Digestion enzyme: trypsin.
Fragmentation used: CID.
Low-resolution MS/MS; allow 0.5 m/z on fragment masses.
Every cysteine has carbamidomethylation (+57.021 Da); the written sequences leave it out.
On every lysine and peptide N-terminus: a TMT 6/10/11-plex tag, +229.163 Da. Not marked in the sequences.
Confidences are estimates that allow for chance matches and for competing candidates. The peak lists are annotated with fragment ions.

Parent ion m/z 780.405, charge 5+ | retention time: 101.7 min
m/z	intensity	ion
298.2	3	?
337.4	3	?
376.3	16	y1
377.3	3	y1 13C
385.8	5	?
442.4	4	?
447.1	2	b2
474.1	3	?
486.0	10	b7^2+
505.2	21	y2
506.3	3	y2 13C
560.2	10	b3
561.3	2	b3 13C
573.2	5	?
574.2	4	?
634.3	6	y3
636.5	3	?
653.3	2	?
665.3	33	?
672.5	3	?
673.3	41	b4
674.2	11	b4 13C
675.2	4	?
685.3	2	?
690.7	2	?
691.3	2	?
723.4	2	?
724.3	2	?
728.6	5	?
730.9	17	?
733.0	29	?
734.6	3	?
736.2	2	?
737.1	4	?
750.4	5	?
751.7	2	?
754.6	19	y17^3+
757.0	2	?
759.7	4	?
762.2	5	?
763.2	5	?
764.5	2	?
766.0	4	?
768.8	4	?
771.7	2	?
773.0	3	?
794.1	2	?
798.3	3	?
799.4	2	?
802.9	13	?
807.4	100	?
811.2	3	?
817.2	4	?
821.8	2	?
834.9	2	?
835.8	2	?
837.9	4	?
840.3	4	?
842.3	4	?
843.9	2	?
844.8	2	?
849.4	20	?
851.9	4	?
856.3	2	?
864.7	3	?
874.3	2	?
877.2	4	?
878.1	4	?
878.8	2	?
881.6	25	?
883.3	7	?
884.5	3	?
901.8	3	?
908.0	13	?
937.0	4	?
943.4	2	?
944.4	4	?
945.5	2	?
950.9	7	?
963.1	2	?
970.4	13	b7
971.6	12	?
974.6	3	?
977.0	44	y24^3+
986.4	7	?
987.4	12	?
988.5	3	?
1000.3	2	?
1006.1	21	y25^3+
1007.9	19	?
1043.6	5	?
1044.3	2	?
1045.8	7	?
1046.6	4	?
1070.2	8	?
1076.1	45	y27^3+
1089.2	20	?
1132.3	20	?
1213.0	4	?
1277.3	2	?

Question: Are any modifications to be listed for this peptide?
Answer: No modifications to list.

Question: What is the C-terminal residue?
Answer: K (lysine).

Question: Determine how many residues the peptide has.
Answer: 31 residues in total.

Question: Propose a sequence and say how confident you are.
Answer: CGLLPISPEALSLGDVAYHDYHGILVDEEEK
ID confidence: 99%
Not ruled out: none

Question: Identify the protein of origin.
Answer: Alpha-adducin (Add1, Q9QYC0), residues 253 to 283.

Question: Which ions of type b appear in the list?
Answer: b2, b3, b4 and b7.